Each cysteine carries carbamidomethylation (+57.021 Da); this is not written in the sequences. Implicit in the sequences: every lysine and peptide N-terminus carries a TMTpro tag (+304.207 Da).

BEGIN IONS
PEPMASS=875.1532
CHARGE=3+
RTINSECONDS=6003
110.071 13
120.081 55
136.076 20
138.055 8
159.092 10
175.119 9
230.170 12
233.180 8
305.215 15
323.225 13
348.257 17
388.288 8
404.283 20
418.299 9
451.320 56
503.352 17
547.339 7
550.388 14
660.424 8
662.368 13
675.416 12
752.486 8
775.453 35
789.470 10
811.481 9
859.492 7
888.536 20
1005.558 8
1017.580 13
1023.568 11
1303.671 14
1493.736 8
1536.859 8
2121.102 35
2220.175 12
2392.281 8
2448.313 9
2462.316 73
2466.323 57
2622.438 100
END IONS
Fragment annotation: nothing assigned
Interpretation: unassigned
Precursor neutral mass: 2622.438 Da

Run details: Derived from Rattus norvegicus. The sample: material: hippocampus; time: aged (70 weeks old at start); tmt mix: ethanol gavage and water gavage rats; fraction: 19. The digest was prepared with trypsin. The data come from Q Exactive HF.